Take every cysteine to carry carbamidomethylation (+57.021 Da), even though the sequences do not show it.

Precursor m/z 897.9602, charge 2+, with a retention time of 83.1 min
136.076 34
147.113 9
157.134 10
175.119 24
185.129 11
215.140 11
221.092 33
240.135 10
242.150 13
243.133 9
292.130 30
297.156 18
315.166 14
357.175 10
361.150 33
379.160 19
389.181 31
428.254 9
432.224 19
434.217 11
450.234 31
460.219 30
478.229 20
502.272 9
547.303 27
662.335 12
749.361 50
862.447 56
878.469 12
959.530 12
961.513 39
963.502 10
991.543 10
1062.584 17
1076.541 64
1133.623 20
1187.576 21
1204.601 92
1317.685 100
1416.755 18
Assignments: 136.076: immonium Y, 175.119: y1, 221.092: b2, 242.150: internal IQ, 292.130: b3, 315.166: internal GASV, 357.175: internal IQD, 361.150: b4-H2O, 379.160: b4, 428.254: internal SVIQ, 434.217: y3, 450.234: a5, 460.219: b5-H2O, 478.229: b5, 547.303: y4, 662.335: y5, 749.361: y6, 862.447: y7, 961.513: y8, 1076.541: y9, 1187.576: y10-NH3, 1204.601: y10, 1317.685: y11, 1416.755: y12
Top hit: YGASVIQDVLSDLMQR
Conf.: 0.99
Chemical formula: C77H127N21O26S; Calculated mass: 1793.8982 Da; Precursor mass error: +4.3 ppm; Matched intensity: 78%; Cleavages seen: 13 of 15; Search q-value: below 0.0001; Protein match: Trigger factor (tig, Q7N0L2); Taxon: Photorhabdus laumondii; Observed mass: 1793.906 Da; Order taken from the database: Y1-G2, M14-Q15

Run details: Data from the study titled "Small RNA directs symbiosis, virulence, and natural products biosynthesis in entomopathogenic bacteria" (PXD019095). The sample analysed here came from Photorhabdus laumondii. Proteins were cut into peptides with trypsin. Data acquired on Q Exactive.